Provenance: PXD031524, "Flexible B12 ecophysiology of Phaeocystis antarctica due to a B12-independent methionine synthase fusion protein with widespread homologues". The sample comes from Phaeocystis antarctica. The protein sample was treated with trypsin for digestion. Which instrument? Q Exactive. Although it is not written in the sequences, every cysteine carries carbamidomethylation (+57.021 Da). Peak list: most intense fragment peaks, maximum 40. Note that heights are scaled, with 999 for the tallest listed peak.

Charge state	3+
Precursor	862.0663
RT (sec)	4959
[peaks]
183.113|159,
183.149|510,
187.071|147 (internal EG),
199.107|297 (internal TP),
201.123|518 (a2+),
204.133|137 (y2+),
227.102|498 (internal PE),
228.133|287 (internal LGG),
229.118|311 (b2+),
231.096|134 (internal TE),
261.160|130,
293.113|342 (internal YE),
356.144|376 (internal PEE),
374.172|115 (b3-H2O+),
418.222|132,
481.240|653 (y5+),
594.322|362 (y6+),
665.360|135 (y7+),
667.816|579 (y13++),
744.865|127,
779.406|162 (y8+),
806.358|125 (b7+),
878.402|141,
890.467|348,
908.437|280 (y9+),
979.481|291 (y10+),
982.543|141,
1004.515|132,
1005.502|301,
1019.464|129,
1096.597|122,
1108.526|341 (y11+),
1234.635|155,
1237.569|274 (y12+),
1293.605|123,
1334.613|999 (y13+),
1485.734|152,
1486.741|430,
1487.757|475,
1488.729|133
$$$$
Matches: {"EVYEGEVTELTPEEAENALGGYGK": "99%"}
Molecular formula: C112H170N26O44
Calculated mass: 2583.1864 Da
Precursor mass error: -3.6 ppm
Intensity explained: 66%
Cleavages seen: 12 of 23
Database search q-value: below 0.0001
Neutral mass: 2583.177 Da
Order not fixed by the main ion series: E1-V2, Y3-V7, T8-T11, G20-Y22, G23-K24